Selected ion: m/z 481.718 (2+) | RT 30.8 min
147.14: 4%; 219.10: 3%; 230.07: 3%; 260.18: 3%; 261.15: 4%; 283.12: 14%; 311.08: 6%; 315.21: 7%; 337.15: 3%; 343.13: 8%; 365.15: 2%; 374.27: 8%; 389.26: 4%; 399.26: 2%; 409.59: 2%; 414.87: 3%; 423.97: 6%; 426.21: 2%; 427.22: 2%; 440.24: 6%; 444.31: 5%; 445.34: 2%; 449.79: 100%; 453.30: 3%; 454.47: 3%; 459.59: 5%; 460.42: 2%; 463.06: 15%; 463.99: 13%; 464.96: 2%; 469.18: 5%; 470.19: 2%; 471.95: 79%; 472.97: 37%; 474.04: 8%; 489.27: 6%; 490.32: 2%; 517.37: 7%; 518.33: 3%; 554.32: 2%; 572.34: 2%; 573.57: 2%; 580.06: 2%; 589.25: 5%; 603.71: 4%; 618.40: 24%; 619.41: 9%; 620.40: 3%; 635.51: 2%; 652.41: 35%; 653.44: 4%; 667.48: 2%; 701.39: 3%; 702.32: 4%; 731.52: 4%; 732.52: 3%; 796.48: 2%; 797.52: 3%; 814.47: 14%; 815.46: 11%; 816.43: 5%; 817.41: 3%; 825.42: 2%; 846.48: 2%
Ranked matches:
* M[+15.9949]YYDLNK: 99%
Mods: oxidation on M1 | Chemical formula: C43H63N9O14S | Calculated monoisotopic mass: 961.4215 Da | Explained intensity: 20% | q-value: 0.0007 | Protein match: Oligopeptidase F (SAMN02745229_00304, A0A1M5QH76) | Protein's organism: Butyrivibrio fibrisolvens
Fragment annotation: y1 = 147.14, y2 = 261.15, a2 = 283.12, b2 = 311.08, y3 = 374.27, y4 = 489.27, y4 iso1 = 490.32, b4 = 589.25, y5 = 652.41, y5 iso1 = 653.44, b5 = 702.32, y6-H2O = 797.52, y6 = 815.46

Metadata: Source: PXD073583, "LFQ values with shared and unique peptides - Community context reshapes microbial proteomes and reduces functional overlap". Synthetic consortia of gut-derived bacteria were grown as single cultures, pairwise cultures and four-member communities in YCFA medium with wheat straw fiber or fructose as the carbon source. Proteomes of cell pellets and supernatants were profiled to test how community partners, versus carbon source, shape each species' protein abundance and functional overlap. Recorded for this sample: medium: YCFA medium. The peptides result from digestion with trypsin. How were the ions fragmented? By CID. Fragment masses are of low resolution, good to about 0.5 m/z.